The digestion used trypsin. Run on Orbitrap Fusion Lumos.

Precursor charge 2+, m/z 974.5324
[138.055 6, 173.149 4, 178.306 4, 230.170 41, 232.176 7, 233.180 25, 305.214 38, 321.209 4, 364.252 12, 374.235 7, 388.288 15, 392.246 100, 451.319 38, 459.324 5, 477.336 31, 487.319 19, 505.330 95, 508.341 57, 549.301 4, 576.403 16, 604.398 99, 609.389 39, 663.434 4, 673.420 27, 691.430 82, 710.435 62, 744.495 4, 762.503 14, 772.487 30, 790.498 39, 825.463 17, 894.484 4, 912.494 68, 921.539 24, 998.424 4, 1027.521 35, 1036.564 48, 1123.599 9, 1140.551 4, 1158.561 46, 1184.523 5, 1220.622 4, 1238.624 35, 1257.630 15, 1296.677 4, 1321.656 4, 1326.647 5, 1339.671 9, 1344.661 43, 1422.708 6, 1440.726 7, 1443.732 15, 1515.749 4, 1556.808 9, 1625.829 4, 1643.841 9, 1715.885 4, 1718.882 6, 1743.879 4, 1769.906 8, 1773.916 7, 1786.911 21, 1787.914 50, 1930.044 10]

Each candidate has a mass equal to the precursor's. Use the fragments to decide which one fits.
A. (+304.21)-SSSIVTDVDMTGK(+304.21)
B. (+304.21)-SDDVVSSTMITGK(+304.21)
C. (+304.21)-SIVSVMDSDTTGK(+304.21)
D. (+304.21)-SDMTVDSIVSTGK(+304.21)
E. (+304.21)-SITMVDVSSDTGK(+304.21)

(+304.21)-SIVSVMDSDTTGK(+304.21), labeled C.

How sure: 99%
Labelled peaks: y1+ (451.319) | y2+ (508.341) | y3+ (609.389) | y4+ (710.435) | y5+ (825.463) | y6+ (912.494) | y7+ (1027.521) | y8+ (1158.561) | y9+ (1257.630) | y10+ (1344.661) | y11+ (1443.732) | y12+ (1556.808) | b1+ (392.246) | b2+ (505.330) | b3+ (604.398) | b4+ (691.430) | b5+ (790.498) | b6+ (921.539) | b7+ (1036.564) | b8+ (1123.599) | b9+ (1238.624) | b10+ (1339.671) | b11+ (1440.726) | y6-H2O+ (894.484) | y8-H2O+ (1140.551) | y10-H2O+ (1326.647) | b2-H2O+ (487.319) | b4-H2O+ (673.420) | b5-H2O+ (772.487) | b9-H2O+ (1220.622) | b10-H2O+ (1321.656) | b11-H2O+ (1422.708) | a1+ (364.252) | a2+ (477.336) | a3+ (576.403) | a4+ (663.434) | a5+ (762.503) | cleaved tag (305.214)